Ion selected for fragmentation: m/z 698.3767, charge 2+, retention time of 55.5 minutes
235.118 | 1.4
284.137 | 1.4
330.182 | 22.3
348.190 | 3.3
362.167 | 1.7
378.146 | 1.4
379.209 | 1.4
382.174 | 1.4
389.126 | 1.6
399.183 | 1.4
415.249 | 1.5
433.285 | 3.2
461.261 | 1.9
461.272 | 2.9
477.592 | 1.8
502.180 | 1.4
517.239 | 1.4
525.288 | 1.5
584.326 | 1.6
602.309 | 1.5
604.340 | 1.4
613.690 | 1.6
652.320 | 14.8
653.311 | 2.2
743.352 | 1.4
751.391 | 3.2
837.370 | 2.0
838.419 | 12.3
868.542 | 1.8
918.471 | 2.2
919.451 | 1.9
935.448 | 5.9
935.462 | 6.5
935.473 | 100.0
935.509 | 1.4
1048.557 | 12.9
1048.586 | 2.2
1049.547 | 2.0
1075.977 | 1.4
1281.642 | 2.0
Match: FSIIPSVGYAWR
Posterior probability: 0.90
Alternative assignments: nothing close
Precursor error: +3.0 ppm
Bonds covered: 5 of 11
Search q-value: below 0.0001
Protein: Uncharacterized protein (D1631_16505, A0A3M7TJF5)
Residues: 23-34
Peak identities:
| m/z | ion |
|---|---|
| 330.18 | b3-H2O |
| 348.19 | b3 |
| 461.27 | b4 |
| 652.32 | y5 |
| 751.39 | y6 |
| 838.42 | y7 |
| 935.47 | y8 |
| 1048.56 | y9 |

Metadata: organism=Chryseobacterium nematophagum. The sample: material: culture supernatant (secreted proteins); time: overnight culture; extract: TCA precipitation. Protease used: trypsin. Note that the instrument was timsTOF HT.